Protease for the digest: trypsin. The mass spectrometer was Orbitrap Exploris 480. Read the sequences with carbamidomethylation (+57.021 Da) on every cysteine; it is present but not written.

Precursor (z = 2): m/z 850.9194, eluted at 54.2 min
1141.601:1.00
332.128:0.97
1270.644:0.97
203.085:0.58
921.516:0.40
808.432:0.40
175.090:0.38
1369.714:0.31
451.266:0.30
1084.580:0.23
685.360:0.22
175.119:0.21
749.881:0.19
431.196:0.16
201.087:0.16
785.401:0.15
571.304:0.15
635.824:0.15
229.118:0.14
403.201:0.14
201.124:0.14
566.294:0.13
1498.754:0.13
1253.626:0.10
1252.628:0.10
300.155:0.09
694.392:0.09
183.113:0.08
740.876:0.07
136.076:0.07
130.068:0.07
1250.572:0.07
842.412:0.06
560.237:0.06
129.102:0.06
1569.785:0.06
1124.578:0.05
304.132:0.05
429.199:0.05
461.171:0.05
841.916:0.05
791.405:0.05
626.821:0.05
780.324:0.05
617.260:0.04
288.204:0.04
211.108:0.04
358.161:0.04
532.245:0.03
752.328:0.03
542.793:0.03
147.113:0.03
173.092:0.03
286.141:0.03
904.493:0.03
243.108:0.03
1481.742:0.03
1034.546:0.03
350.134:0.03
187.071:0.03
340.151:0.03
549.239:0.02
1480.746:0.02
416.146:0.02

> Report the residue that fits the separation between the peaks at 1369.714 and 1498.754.
Taking the difference yields 129.040, in agreement with glutamate (E), residue mass 129.043.

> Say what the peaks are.
y1 +R (175.119); y2 +L (288.204); y3 +Y (451.266); y4 +D (566.294); y5 +K (694.392); y6 +N (808.432); y7 +I (921.516); y8 +Y (1084.580); y8 2+ (542.793); y9 +G (1141.601); y9 2+ (571.304); y10 +E (1270.644); y10 2+ (635.824); y11 +V (1369.714); y11 2+ (685.360); y12 +E (1498.754); y12 2+ (749.881); y13 +A (1569.785); y13 2+ (785.401); b2 +MA (203.085); b3 +E (332.128); b4 +V (431.196); b5 +E (560.237); b6 +G (617.260); b7 +Y (780.324); b11 (1250.572); y6-NH3 (791.405); y7-NH3 (904.493); y9-NH3 (1124.578); y10-H2O (1252.628); y10-NH3 (1253.626); y10-H2O 2+ (626.821); y12-H2O (1480.746); y12-NH3 (1481.742); y12-H2O 2+ (740.876); a2 (175.090); a3 (304.132); a4 (403.201); a5 (532.245); a7 (752.328); parent-H2O 2+ (841.916); parent-NH3 2+ (842.412); internal-AE-CO (173.092); internal-EG (187.071); internal-AE (201.087); internal-EV-CO (201.124); internal-EV-H2O (211.108); internal-EV (229.118); internal-VEG (286.141); internal-AEV (300.155); internal-EVE-H2O (340.151); internal-EGY (350.134); internal-EVE (358.161); internal-AEVE (429.199); immonium Y (136.076)

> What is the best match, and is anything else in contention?
1) MAEVEGYINKDYLR, secure

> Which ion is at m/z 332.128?
The peak at m/z 332.128 is b3: the first 3 residues (MAE), charge 1+.

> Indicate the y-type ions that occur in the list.
y1, y2, y3, y4, y5, y6, y7, y8, y9, y10, y11, y12 and y13.

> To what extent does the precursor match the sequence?
The m/z calculates to 850.9193, so the error is +0.2 ppm.